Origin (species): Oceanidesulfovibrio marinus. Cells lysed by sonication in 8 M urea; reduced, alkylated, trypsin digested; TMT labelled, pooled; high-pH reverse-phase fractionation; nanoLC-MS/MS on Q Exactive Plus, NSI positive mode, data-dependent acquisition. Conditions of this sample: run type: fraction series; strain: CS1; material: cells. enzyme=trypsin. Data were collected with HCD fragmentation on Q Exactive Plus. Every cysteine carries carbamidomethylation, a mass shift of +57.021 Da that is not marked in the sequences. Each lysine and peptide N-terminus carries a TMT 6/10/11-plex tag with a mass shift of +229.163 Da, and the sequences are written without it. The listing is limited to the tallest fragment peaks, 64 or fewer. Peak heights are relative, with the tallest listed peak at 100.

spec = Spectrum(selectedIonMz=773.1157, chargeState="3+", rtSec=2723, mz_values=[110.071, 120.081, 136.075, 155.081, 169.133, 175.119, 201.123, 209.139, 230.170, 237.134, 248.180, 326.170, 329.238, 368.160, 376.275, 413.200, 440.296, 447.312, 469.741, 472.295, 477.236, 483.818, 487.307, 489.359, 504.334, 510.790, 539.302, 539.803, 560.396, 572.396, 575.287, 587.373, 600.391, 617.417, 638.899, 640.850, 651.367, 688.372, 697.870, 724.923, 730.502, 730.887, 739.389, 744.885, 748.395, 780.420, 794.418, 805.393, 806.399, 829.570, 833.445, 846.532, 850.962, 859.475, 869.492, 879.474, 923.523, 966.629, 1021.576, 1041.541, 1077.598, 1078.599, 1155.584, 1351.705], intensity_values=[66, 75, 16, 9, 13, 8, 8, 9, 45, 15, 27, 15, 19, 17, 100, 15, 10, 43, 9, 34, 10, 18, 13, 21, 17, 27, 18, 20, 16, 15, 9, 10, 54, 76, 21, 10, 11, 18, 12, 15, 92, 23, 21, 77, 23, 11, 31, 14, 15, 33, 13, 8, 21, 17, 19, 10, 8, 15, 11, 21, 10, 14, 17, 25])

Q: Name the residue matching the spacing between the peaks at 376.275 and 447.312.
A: They sit 71.037 apart, and that matches alanine (A) (residue mass 71.037).

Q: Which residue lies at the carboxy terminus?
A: K = lysine.

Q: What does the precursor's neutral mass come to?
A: The expression (m/z − 1.00728) × 3 evaluates to 2316.325 Da.

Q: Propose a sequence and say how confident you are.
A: VTGLPGN(+0.98)GDGGPVHVLGIAK
Assignment confidence: very strong

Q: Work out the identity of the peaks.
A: {"imm(H)": 110.071, "PG internal": 155.081, "VH-CO internal": 209.139, "tag ion": 230.170, "VH internal": 237.134, "b1": 329.238, "y1": 376.275, "y2": 447.312, "y7 2+": 483.818, "b3": 487.307, "y3": 560.396, "a4": 572.396, "b4": 600.391, "y4": 617.417, "y11 2+": 638.899, "y13 2+": 724.923, "y5": 730.502, "b14 2+": 744.885, "b15 2+": 794.418, "y6": 829.570, "b16 2+": 850.962, "y16 2+": 859.475, "b7": 869.492, "b17 2+": 879.474, "y7": 966.629, "b9": 1041.541, "b11": 1155.584, "b13": 1351.705}

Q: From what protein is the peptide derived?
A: Arginine biosynthesis bifunctional protein ArgJ (argJ, A0ABX6NF04), residues 157 to 176.

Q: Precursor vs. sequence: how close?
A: m/z calculated: 773.1142. Resulting error: +2.0 ppm.

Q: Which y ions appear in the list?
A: y1, y2, y3, y4, y5, y6, y7, y11, y13 and y16.